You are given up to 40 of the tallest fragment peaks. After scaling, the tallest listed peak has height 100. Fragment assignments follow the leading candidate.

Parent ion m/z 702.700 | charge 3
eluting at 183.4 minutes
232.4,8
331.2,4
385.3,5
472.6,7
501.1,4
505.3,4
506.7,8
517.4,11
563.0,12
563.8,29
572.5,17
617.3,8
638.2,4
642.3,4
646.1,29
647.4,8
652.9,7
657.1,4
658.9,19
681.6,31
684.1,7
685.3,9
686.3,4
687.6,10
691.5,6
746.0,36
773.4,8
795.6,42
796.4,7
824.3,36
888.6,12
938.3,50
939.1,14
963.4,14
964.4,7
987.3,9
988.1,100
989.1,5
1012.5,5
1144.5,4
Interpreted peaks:
y2	232.4
y5	517.4
y9	963.4
b5	773.4
b9++	572.5
b10++	646.1
b11++	681.6
b12++	746.0
b13++	795.6
b14++	824.3
b15++	888.6
b16++	938.3
b17++	987.3
b8-H2O	1012.5
b9-H2O++ or b9-NH3++	563.8
y9 isotope	964.4
Peptide call: [TMT6plex]-TTPDELGSLFAEVGEVVN
ID confidence: highly likely
Mods: a TMT 6/10/11-plex tag on the N-terminus | Elemental formula: C90[13C]4H149N20[15N]O33 | Bonds covered: 10 of 17

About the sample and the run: Sample from Paratrimastix pyriformis. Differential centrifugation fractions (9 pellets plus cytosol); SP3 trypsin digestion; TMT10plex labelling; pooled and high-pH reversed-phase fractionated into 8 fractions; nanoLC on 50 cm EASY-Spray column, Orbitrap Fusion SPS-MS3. The sample: material: cells; tmt channels: differential centrifugation subcellular fractions (LOPIT). Protease for the digest: trypsin. Spectra from Orbitrap Fusion, fragmentation method CID. Fragment masses are of low resolution, good to about 0.5 m/z.